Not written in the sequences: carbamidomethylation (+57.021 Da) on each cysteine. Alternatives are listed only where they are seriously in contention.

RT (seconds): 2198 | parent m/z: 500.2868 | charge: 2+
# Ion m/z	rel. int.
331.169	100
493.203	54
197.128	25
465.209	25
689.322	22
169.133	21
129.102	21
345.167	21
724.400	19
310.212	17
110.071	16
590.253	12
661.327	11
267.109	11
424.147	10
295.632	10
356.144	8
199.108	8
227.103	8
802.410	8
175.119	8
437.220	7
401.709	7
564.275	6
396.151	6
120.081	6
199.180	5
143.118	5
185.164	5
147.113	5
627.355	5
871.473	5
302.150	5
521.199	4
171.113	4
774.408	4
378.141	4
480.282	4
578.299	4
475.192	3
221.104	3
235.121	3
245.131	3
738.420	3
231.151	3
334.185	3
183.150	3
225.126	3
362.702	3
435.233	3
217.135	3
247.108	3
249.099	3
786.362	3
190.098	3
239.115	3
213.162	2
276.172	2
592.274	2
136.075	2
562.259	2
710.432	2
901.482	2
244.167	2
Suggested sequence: KFPFGYIK (0.90)
Mods: none
Calculated monoisotopic mass: 998.5589 Da
Intensity explained: 12%
From protein: Leukocyte elastase inhibitor (SERPINB1, Q1JPB0)
Position in protein: 202-209
Taxon: Bos taurus
Neutral mass: 998.559 Da
Fragment annotation: 120.08 = immonium F; 129.10 = y1-H2O; 136.08 = immonium Y; 147.11 = y1; 276.17 = b2; 362.70 = y6++; 480.28 = y4; 627.36 = y5; 724.40 = y6; 871.47 = y7

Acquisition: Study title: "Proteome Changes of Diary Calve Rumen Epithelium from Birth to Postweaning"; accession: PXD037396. The sample was taken from Bos taurus. Sample conditions: strain: Holstein; material: rumen epithelium. Cleavage enzyme: trypsin. Spectra from Q Exactive HF, fragmentation method HCD.